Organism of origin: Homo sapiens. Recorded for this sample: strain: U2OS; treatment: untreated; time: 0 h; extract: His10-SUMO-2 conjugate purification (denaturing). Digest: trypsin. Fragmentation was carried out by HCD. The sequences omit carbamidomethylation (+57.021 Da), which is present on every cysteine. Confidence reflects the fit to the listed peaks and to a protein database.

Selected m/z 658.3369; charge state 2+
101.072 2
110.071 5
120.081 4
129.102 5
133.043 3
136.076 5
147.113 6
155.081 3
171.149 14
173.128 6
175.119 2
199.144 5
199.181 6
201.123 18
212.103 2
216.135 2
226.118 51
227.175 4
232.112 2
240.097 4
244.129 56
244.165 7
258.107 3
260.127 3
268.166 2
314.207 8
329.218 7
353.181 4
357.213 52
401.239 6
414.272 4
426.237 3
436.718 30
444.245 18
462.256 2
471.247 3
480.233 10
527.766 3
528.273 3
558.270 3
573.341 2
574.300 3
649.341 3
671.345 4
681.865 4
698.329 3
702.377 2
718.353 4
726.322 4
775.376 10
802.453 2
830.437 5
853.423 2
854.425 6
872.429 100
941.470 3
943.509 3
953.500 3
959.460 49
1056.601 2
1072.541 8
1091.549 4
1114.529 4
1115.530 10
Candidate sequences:
1. [Carbamyl]-SILSPGGSCGPIK - 0.99
Mods: carbamylation on the N-terminus
Monoisotopic mass: 1314.6602 Da
Intensity explained: 78%
From protein: General transcription factor II-I (GTF2I, P78347)
Explained peaks: 129.102 y(1)-H2O, 133.043 Imm-C(cam), 147.113 y(1), 155.081 int PG, 173.128 int LS-CO, 199.181 int IL-CO, 201.123 int LS, 212.103 int PGG, 216.135 a(2), 226.118 b(2)-H2O, 227.175 int IL, 244.129 b(2), 268.166 int GPI, 314.207 int ILS, 329.218 a(3), 357.213 b(3), 414.272 y(4), 426.237 b(4)-H2O, 436.718 y(9)++, 444.245 b(4), 480.233 y(10)++, 527.766 y(11)-H2O++, 528.273 y(11)-H2O++ 13C, 574.300 y(5), 718.353 y(7), 775.376 y(8), 854.425 y(9)-H2O, 872.429 y(9), 959.460 y(10), 1072.541 y(11)